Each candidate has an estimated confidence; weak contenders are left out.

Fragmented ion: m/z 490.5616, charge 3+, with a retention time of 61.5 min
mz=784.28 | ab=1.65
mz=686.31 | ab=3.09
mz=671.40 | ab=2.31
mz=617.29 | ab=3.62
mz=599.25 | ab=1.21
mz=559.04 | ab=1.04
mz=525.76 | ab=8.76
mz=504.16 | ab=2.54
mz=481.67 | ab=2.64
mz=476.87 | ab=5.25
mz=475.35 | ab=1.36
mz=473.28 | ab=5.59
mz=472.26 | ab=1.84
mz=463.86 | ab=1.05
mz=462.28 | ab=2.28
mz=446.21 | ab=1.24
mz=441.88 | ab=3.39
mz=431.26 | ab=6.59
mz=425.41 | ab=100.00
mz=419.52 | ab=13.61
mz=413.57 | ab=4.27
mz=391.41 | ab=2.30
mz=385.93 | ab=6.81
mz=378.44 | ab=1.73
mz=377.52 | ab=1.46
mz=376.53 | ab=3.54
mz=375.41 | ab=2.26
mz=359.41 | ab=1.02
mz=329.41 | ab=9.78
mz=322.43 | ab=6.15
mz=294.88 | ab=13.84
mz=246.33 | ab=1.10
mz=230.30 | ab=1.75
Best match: [+229.1629]-RSDS[+79.9663]LLS[+79.9663]FR
Confidence: 0.95
Next best: none found
Mods: a TMT 6/10/11-plex tag on the N-terminus, phosphorylation on S4 and phosphorylation on S7
Elemental formula: C54[13C]4H99N16[15N]O23P2
Theoretical neutral mass: 1468.6680 Da
Share of listed intensity explained: 24%
Protein match: Cdc42 effector protein 1 (CDC42EP1, Q00587)
Protein positions: 189-197
Peak annotations: 294.88: b3 2+; 329.41: b4-H3PO4 2+; 385.93: b5-H3PO4 2+; 441.88: y6 2+; 473.28: b2; 504.16: y4-H3PO4; 525.76: b7-H3PO4 2+; 617.29: y5-H3PO4

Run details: Material from Homo sapiens was analysed. Nuclear/cytosolic fractionation; LysC/trypsin digestion, TMT labelling and pooling, Fe-NTA phosphopeptide enrichment, high-pH reversed-phase fractionation (6 fractions); nanoLC on Accucore150 C18, Orbitrap Fusion Lumos, SPS-MS3 TMT. The sample: strain: HEK293T; material: cells; extract: phosphopeptide enrichment (Fe-NTA); fraction: 3. Enzymatic digestion was performed using trypsin. Acquired on Orbitrap Fusion Lumos with CID. Fragment m/z values are accurate only to about 0.5.